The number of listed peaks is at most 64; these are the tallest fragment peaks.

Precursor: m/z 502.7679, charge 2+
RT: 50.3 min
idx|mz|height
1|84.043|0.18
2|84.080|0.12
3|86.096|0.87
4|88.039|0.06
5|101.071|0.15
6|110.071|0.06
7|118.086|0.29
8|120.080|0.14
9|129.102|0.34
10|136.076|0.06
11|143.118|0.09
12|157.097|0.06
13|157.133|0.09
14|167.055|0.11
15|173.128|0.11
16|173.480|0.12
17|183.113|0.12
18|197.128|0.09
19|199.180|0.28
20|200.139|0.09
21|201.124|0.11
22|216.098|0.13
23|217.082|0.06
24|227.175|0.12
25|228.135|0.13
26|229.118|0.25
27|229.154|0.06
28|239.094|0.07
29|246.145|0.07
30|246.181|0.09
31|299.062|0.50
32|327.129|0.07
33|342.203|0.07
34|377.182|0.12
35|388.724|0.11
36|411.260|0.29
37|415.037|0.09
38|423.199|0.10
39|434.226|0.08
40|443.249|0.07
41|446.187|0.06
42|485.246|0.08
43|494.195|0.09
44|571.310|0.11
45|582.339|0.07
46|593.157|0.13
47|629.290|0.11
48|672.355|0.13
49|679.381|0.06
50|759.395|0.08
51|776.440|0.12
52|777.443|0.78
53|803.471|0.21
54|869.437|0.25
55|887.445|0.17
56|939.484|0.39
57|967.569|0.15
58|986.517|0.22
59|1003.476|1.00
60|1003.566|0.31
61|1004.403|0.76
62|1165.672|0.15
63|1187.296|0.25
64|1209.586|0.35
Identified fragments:
Imm-Q-17: 84.043
Imm-L/I: 86.096
Imm-D: 88.039
Imm-Q: 101.071
y1: 118.086
a2: 199.180
b2: 227.175
y2-18: 228.135
y2-17: 229.118
y2: 246.145
b3: 342.203
y4: 434.226
b4: 443.249
internal-DTQT: 446.187
b5: 571.310
b6: 672.355
b7: 759.395
b8-18: 869.437
b8: 887.445
Candidates, best first: {"LLDTQTSQV": "secure"}
Monoisotopic mass: 1003.5186 Da; Intensity explained: 28%; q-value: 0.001; Source protein: Epiplakin (EPPK1, P58107); Location: 1384-1392; Residues whose order the peaks leave open: none

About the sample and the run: Sample origin: Homo sapiens. Experimental condition: run type: fraction series; strain: SK-N-MC expressing HLA-A*02:01; material: cells; health: Ewing sarcoma; treatment: untreated; extract: HLA class I peptides (bb7.2 immunoprecipitation); fraction: 3. Measurement was carried out with no protease digestion. Run on Orbitrap Fusion.